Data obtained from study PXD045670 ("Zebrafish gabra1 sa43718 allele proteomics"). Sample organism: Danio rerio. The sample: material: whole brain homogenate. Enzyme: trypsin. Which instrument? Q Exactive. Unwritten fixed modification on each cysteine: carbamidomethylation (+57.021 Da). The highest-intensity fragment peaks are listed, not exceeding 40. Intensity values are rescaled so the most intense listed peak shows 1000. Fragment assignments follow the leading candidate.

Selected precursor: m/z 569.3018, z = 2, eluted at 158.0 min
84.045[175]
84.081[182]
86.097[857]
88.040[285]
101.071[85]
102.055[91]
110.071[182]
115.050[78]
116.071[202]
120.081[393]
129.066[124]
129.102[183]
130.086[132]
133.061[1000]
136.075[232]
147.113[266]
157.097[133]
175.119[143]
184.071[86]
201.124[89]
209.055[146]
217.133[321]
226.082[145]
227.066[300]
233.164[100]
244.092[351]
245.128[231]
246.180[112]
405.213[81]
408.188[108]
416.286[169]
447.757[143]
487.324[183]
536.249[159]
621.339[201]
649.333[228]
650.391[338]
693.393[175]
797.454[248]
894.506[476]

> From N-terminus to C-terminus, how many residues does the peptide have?
A total of 10 residues.

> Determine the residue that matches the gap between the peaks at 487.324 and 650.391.
With a residue mass of 163.063, tyrosine (Y) matches the gap of 163.067.

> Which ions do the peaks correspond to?
y_1 +K 147.113, y_2 +V 246.180, y_4 +GL 416.286, y_5 +A 487.324, y_6 +Y 650.391, y_7 +F 797.454, y_8 +P 894.506, y_8²⁺ 447.757, b_2 +DQ 244.092, y_1-H2O 129.102, y_1-NH3 130.086, b_2-H2O 226.082, b_2-NH3 227.066, a_1 88.040, internal AG 129.066, internal PF-CO 217.133, internal PF 245.128, internal YAGL 405.213, internal PFY 408.188, internal QPFY 536.249, internal PFYAGL 649.333, immonium Q-NH3 84.045, immonium K-NH3 84.081, immonium L/I 86.097, immonium Q 101.071, immonium F 120.081, immonium Y 136.075

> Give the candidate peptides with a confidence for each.
DQPFYAGLVK
Reliability: 99%